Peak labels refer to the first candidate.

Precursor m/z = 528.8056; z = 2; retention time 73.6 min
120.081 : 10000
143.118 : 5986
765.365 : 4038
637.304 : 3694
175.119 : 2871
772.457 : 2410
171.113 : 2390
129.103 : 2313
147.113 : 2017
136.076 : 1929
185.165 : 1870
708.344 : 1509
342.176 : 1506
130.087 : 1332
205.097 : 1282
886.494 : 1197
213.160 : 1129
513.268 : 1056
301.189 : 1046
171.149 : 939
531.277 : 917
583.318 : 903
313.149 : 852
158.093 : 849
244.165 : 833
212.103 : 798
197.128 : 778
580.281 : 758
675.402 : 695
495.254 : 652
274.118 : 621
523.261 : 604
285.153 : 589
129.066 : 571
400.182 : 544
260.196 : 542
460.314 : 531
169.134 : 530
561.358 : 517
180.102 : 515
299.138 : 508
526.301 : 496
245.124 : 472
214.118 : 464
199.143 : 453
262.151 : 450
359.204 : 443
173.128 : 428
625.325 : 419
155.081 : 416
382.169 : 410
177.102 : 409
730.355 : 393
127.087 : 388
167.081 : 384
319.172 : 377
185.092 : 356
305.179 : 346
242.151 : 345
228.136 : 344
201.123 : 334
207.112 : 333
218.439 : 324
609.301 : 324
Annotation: {"129.103": "y1-H2O+", "130.087": "y1-NH3+", "143.118": "a2+", "147.113": "y1+", "171.113": "b2+", "260.196": "y2+", "285.153": "b3+", "313.149": "PNT internal", "400.182": "PNTS internal", "460.314": "y4+", "513.268": "PNTSL internal", "561.358": "y5+", "580.281": "b6-NH3+", "675.402": "y6+", "772.457": "y7+", "886.494": "y8+"}
Rank 1: AVNPNTSLIK, confident
Chemical formula: C46H81N13O15
Monoisotopic mass: 1055.5975 Da
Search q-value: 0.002
Protein match: 60S ribosomal protein L35B (RPL35B, A0A229XFA0)
Residues: 24-33
Protein's organism: Aspergillus fumigatus
Residues whose order the peaks leave open: A1-V2, S7-L8

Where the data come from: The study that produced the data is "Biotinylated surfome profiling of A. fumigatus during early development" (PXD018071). Derived from Aspergillus fumigatus CEA10. Experimental condition: strain: CEA10; extract: SDS buffer extract. Cleavage enzyme: trypsin. Instrument = Q Exactive HF.